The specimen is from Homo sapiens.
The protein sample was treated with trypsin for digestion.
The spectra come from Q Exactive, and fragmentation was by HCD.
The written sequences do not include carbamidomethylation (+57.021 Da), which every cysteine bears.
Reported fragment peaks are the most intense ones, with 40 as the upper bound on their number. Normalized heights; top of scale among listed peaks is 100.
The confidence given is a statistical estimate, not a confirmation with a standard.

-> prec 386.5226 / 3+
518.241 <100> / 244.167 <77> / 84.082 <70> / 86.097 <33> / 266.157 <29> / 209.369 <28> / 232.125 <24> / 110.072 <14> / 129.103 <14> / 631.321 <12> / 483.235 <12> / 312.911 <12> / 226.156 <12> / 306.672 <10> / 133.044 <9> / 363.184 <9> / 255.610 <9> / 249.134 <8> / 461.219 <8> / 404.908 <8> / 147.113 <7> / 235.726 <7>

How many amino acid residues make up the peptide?
Its length is 10 residues.

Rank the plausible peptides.
* KHNM[+15.9949]LGGCPK | very strong

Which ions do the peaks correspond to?
147.113 y1
244.167 y2
461.219 y4
518.241 y5
631.321 y6
266.157 b2
129.103 y1-H2O
226.156 y2-H2O
249.134 b2-NH3
363.184 b3-NH3
255.610 b4-NH3^2+
84.082 imm K-NH3
86.097 imm L/I
110.072 imm H
133.044 imm C(cam)

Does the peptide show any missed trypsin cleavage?
After K1; 1 in total.

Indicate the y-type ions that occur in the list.
y1, y2, y4, y5 and y6.